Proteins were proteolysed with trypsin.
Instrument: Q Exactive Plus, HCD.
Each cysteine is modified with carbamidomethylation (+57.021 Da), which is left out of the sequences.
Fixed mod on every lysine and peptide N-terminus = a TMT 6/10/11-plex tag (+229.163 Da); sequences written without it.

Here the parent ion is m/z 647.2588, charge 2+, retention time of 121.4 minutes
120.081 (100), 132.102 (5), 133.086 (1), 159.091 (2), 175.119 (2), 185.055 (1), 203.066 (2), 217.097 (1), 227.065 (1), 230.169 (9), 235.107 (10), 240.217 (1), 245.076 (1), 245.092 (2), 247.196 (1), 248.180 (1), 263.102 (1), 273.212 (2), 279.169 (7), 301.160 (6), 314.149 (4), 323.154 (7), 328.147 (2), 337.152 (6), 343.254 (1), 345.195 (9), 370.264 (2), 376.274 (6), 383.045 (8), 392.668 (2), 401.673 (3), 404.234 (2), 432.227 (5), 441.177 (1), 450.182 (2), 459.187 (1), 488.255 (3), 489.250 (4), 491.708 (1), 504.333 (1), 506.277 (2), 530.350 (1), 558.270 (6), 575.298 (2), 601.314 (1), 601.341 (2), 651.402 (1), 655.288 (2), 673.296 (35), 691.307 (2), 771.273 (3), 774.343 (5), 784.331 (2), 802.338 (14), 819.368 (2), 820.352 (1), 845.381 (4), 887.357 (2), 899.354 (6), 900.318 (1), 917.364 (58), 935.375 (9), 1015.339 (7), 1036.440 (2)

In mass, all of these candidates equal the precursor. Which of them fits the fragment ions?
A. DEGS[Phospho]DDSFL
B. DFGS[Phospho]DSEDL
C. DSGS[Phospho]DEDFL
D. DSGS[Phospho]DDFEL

(C)
Tally of matched b and y ions: 4 for A, 2 for B, 8 for C and 5 for D.

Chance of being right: 99%
Matched peaks: 120.08 is immonium F | 132.10 is y1 | 227.07 is int(DE-18) | 230.17 is cleaved tag | 235.11 is int(DF-28) | 245.08 is int(DE) | 263.10 is int(DF) | 279.17 is y2 | 345.20 is b1 | 404.23 is a2 | 432.23 is b2 | 489.25 is b3 | 558.27 is b4-98 | 673.30 is b5-98 | 771.27 is b5 | 802.34 is b6-98 | 900.32 is b6 | 917.36 is b7-98 | 1015.34 is b7